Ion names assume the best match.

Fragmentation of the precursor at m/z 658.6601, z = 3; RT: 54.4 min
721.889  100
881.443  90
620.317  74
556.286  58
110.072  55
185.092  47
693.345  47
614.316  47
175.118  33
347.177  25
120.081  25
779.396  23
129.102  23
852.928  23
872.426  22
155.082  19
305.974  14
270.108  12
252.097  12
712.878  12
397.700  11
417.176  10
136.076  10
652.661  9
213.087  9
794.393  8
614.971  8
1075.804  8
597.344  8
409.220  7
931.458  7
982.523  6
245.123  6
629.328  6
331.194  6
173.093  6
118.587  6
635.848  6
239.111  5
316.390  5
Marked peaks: y1 (175.118); y3 (409.220); y4 (556.286); y5 (693.345); y5++ (347.177); y6 (794.393); y6++ (397.700); y7 (931.458); y11++ (721.889); y12++ (779.396); y13++ (852.928); y14++ (881.443); y15+++ (620.317); b2 (213.087); b3 (270.108); b4 (417.176); y2-NH3 (245.123); y11-H2O++ (712.878); b3-H2O (252.097); a2 (185.092); precursor-H2O+++ (652.661); int PG (155.082); H immonium (110.072); F immonium (120.081)
Suggested sequence: DPGFDLRLEHTHFFSR (prob. 99%)
Share of listed intensity explained: 80%; Bond coverage: 11 of 15; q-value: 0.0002; Order not fixed by the main ion series: L6-E9, F14-S15

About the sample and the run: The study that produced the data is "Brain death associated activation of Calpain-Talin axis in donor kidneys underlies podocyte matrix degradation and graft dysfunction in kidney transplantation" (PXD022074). The sample analysed here came from Homo sapiens. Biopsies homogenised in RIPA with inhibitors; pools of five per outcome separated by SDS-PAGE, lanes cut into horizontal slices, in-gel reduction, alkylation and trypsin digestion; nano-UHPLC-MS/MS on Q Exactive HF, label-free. Sample conditions: run type: fraction series; material: kidney cortex biopsy, pooled; fraction: gel slice 16. Digestion protease: trypsin. These spectra were measured on Q Exactive HF.